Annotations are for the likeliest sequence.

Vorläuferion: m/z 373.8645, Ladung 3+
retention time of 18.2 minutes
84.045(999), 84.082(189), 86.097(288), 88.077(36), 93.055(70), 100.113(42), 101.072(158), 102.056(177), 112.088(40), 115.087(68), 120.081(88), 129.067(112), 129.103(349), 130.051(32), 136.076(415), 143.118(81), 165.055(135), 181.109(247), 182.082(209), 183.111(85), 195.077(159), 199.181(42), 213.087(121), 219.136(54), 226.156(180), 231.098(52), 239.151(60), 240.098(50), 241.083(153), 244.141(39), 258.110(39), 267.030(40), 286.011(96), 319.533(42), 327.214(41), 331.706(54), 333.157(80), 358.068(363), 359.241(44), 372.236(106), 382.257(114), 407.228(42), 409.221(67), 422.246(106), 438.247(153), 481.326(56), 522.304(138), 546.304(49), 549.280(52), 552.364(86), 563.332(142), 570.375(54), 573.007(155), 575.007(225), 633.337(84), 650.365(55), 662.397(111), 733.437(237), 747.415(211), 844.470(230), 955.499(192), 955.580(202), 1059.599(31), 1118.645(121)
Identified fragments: {"84.045": "immonium E-H2O", "84.082": "immonium K-NH3", "101.072": "immonium Q", "102.056": "a1", "112.088": "immonium R-NH3", "136.076": "immonium Y", "182.082": "y1", "231.098": "a2", "241.083": "b2-H2O", "327.214": "internal AVR", "331.706": "y5++", "382.257": "internal RPK", "407.228": "y3", "481.326": "internal VRPK", "546.304": "y4-NH3", "563.332": "y4", "662.397": "y5", "733.437": "y6", "844.470": "y7-NH3"}
Suggested sequence: EEQAVRPKY
Estimated probability: 0.99
PTMs: none | Formula: C49H78N14O16 | Calculated monoisotopic mass: 1118.5720 Da | Intensity explained: 41% | Source protein: G2/mitotic-specific cyclin-B1 (CCNB1, P14635) | Species: Homo sapiens | Precursor neutral mass: 1118.572 Da | Stretches of unproven order: E1-Q3, P7-K8

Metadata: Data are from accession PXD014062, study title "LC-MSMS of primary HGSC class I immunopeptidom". The sample material stems from Homo sapiens. Recorded for this sample: material: ovarian tumor tissue; clinical group: high-grade serous ovarian carcinoma; extract: MHC class I immunoprecipitated peptides (W6/32). These peptides were analyzed without prior protease digestion. Data acquired on Q Exactive HF.